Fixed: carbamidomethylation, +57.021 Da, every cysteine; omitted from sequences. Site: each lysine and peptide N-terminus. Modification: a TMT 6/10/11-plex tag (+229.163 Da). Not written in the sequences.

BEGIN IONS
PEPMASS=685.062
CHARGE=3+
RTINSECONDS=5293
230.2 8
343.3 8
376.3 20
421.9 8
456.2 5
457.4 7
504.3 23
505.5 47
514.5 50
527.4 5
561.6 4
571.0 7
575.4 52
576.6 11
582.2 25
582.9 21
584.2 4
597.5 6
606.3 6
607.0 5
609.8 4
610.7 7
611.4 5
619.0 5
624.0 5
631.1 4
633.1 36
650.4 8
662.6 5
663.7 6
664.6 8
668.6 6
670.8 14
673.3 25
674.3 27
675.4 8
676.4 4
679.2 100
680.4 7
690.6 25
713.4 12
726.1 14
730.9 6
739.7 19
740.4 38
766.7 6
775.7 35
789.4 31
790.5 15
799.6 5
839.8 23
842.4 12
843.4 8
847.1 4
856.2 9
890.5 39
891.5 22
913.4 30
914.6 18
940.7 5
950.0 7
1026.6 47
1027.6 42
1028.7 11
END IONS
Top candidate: ILAGEEAIHTDVAQK (0.99)
Mods: only the fixed ones
Elemental formula: C85[13C]8H155N21[15N]2O28
Calculated monoisotopic mass: 2052.1621 Da
Share of listed intensity explained: 68%
Backbone bonds with an ion: 14 of 14
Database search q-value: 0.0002
Source protein: X-ray repair cross-complementing protein 5 (PAPYR_2269, A0ABQ8UV38)
Taxon: Paratrimastix pyriformis
Measured neutral mass: 2052.164 Da
Order not shown by the fragments: none
Labelled peaks:
343.3	b1
376.3	y1
456.2	b2
457.4	b7^2
504.3	y2
514.5	y7^2
527.4	b3
575.4	y3
576.6	y3 13C
582.2	b9^2
584.2	b4
606.3	y9^2
633.1	b10^2
670.8	y10^2
674.3	y4
675.4	y4 13C
679.2	precursor-H2O^3
690.6	b11^2
713.4	b5
730.9	b12-H2O^2
775.7	b13^2
789.4	y5
790.5	y5 13C
799.6	y13^2
839.8	b14^2
842.4	b6
843.4	b6 13C
856.2	y14^2
890.5	y6
891.5	y6 13C
913.4	b7
914.6	b7 13C
1026.6	b8

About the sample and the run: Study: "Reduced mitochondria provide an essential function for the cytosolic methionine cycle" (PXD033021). Organism(s): Paratrimastix pyriformis. Sample conditions: material: cells; tmt channels: differential centrifugation subcellular fractions (LOPIT). Proteolytic enzyme: trypsin. Mass spectrometer Orbitrap Fusion, fragmentation CID. Fragments were measured at unit resolution, so match them within 0.5 m/z.